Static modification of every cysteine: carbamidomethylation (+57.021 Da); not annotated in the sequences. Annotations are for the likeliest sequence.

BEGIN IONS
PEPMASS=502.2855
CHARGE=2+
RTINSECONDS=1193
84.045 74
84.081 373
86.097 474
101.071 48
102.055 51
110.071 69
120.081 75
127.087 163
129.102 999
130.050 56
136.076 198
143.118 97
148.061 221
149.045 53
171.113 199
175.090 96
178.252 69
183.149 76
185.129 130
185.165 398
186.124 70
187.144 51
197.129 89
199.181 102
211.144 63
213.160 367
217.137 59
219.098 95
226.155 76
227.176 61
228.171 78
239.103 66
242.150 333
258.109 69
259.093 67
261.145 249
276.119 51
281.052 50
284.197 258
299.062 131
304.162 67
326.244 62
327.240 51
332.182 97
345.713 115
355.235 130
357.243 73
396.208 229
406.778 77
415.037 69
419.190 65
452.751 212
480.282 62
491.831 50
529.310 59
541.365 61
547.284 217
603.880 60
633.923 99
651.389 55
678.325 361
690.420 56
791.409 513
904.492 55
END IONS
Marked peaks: 148.061 = y1; 304.162 = y2; 419.190 = y3; 547.284 = y4; 678.325 = y5; 791.409 = y6; 396.208 = y6++; 904.492 = y7; 452.751 = y7++; 213.160 = b2; 326.244 = b3; 130.050 = y1-H2O; 185.165 = a2; 84.045 = imm. E-H2O; 84.081 = imm. K-NH3; 86.097 = imm. L/I; 102.055 = imm. E
Match: VLLMKDRE
Estimated confidence: 99%
Mods: none | Theoretical neutral mass: 1002.5532 Da | Error: +3.2 ppm | Cleavages seen: 7 of 7 | Neutral mass: 1002.556 Da

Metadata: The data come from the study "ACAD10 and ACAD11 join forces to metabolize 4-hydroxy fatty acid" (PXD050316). The analysed material came from Homo sapiens. Sample conditions: material: cell lysate affinity pull-down; extract: anti-HA pull-down. Digestion enzyme: Glu-C. The measurements used Orbitrap Fusion Lumos as the mass spectrometer and HCD for fragmentation.